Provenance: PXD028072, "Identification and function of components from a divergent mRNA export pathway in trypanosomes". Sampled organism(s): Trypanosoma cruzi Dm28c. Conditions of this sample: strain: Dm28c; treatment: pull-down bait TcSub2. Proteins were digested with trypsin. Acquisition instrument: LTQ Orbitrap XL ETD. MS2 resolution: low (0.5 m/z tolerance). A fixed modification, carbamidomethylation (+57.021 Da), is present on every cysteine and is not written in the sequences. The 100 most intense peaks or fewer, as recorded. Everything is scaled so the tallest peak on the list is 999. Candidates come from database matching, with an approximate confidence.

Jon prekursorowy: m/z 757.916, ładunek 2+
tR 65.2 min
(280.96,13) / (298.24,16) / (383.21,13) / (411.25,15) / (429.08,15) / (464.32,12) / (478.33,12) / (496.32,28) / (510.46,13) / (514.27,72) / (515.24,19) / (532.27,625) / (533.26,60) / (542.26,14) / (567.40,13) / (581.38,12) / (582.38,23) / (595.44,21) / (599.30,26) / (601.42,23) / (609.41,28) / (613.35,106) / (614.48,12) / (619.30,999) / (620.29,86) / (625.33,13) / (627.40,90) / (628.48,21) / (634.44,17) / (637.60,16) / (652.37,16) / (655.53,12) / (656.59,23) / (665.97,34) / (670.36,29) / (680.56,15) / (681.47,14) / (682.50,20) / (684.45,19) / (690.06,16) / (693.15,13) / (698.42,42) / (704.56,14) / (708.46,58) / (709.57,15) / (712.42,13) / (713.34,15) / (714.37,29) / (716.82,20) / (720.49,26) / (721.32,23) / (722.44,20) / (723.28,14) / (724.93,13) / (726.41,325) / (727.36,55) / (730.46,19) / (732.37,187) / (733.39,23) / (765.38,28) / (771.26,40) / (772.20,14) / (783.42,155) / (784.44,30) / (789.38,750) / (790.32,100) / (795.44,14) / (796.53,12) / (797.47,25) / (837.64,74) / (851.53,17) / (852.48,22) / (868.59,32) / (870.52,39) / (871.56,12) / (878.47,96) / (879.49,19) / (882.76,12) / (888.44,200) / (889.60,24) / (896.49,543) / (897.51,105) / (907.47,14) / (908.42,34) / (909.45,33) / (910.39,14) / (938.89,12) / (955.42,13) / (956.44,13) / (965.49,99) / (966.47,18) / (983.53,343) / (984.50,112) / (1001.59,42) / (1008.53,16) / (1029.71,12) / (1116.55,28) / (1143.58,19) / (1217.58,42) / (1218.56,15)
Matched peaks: [(532.27, "y4"), (619.30, "y5 +S"), (732.37, "y6 +L"), (789.38, "y7 +G"), (888.44, "y8 +V"), (1001.59, "y9 +L"), (1116.55, "y10 +D"), (1217.58, "y11 +T"), (665.97, "y12^2 +I"), (627.40, "b6"), (726.41, "b7 +V"), (783.42, "b8 +G"), (896.49, "b9 +L"), (983.53, "b10 +S"), (714.37, "y6-H2O"), (870.52, "y8-H2O"), (496.32, "b5-H2O"), (708.46, "b7-H2O"), (765.38, "b8-H2O"), (878.47, "b9-H2O"), (965.49, "b10-H2O"), (599.30, "a6"), (698.42, "a7"), (868.59, "a9"), (533.26, "y4 isotope"), (620.29, "y5 isotope"), (628.48, "b6 isotope"), (709.57, "b7-H2O isotope"), (727.36, "b7 isotope"), (733.39, "y6 isotope"), (784.44, "b8 isotope"), (790.32, "y7 isotope"), (871.56, "y8-H2O isotope"), (879.49, "b9-H2O isotope"), (889.60, "y8 isotope"), (897.51, "b9 isotope"), (966.47, "b10-H2O isotope"), (1218.56, "y11 isotope")]
Interpretation: AIITDLVGLSPMER (confidence 99%)
Mods: none; Chemical formula: C66H115N17O21S; Calculated monoisotopic mass: 1513.8174 Da; Backbone bonds with an ion: 9 of 13; Precursor neutral mass: 1513.817 Da